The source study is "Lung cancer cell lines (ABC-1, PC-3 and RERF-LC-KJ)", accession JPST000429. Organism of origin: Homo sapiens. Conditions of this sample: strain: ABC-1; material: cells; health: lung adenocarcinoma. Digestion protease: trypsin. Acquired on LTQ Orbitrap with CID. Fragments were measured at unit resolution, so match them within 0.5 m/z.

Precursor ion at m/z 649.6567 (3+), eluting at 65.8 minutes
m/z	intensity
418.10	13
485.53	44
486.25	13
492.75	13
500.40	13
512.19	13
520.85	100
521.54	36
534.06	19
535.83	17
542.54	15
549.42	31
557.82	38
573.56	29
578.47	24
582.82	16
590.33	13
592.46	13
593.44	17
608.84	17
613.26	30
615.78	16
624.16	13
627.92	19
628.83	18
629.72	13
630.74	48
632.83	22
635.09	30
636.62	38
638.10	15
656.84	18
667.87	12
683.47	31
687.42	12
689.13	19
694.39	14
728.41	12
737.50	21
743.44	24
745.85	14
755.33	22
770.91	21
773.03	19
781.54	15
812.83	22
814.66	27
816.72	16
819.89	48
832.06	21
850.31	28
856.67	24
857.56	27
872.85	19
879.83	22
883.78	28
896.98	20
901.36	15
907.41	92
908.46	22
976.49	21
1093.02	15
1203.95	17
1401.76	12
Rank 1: [+42.0106]-M[+15.9949]WTFLGIATFTYFYK
Certainty: fairly confident
Modified residues: acetylation on the N-terminus and oxidation on M1
Formula: C98H131N17O23S
Mass error: +8.1 ppm
Intensity explained: 24%
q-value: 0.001
From protein: Squalene monooxygenase (SQLE, Q14534)
Protein's organism: Homo sapiens
Order not shown by the fragments: W2-F4, L5-I7, T9-Y12, Y14-K15
Ions assigned: 485.53 -> y(7)++, 520.85 -> y(8)++ +A, 879.83 -> y(14)++, 624.16 -> b(4), 907.41 -> b(7) +LGI, 745.85 -> b(12)++, 819.89 -> b(13)++ +F, 908.46 -> b(7) 13C